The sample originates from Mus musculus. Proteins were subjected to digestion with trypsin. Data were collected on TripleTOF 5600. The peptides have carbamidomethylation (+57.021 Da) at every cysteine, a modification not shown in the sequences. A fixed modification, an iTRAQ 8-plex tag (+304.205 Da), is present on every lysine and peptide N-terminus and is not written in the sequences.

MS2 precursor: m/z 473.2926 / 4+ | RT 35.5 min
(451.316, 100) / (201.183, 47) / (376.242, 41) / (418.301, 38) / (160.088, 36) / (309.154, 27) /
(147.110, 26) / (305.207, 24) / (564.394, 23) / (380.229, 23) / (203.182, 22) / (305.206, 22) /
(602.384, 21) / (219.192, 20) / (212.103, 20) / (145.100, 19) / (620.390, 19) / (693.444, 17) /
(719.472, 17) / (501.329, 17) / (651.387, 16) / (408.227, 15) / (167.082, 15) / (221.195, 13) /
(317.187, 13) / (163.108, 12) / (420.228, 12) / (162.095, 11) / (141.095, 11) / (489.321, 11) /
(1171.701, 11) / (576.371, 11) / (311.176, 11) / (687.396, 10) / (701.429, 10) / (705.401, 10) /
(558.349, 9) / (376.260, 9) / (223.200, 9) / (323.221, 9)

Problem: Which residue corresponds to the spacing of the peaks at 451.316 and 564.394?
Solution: The gap amounts to 113.078; the matching residue is leucine or isoleucine (L/I) at residue mass 113.084.

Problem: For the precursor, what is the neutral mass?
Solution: That works out to 1889.141 Da: (m/z − 1.00728) × 4.

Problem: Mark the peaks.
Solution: [(309.15, "internal PPN"), (408.23, "internal VPPN"), (418.30, "b1+"), (451.32, "y1+"), (501.33, "b2-H2O+"), (564.39, "y2+"), (602.38, "b3-H2O+"), (620.39, "b3+"), (693.44, "y3+"), (719.47, "b4+"), (1171.70, "y8+")]

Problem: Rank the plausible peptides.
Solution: LTTVPPNVAELK - 99%

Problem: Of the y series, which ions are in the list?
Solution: y1, y2, y3 and y8.